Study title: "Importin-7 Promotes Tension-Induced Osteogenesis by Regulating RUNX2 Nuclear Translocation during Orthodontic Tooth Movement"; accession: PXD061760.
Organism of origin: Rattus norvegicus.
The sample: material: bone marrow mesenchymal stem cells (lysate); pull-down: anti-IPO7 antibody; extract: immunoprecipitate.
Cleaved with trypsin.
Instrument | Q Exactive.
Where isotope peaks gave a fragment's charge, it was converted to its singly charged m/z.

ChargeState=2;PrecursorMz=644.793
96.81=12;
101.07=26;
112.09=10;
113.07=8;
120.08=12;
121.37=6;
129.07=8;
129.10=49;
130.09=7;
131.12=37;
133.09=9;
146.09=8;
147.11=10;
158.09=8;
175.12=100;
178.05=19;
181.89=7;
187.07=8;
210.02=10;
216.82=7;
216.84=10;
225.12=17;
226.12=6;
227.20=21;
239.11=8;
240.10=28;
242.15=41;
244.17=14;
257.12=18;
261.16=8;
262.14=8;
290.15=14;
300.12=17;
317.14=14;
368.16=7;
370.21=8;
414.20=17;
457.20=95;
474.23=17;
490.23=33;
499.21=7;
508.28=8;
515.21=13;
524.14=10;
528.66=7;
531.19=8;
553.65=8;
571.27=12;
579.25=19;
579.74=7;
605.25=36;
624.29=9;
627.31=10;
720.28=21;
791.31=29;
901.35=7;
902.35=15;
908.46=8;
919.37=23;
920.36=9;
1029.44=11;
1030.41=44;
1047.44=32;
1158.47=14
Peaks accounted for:
imm(Q)	101.07
imm(R-NH3)	112.09
y1-NH3	158.09
y1	175.12
internal-AD	187.07
b2-NH3	225.12
b2	242.15
internal-QQ	257.12
y2	290.15
b3	370.21
y4	490.23
y9-H2O²⁺	515.21
y10-H2O²⁺	579.25
y10-NH3²⁺	579.74
y5	605.25
y6	720.28
y7	791.31
y8-H2O	901.35
y8-NH3	902.35
y8	919.37
y9-H2O	1029.44
y9-NH3	1030.41
y9	1047.44
y10-NH3	1158.47
Proposed peptides:
* LQQQADDAEDR [99%]
Chemical formula: C50H81N17O23 | Theoretical neutral mass: 1287.5691 Da | Intensity explained: 49% | Cleavages seen: 8 of 10 | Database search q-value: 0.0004 | Protein match: Tropomyosin alpha-4 chain (Tpm4, P09495) | Neutral mass: 1287.571 Da | Specificity: one end was not made by the enzyme | Order taken from the database: L1-Q2, A8-E9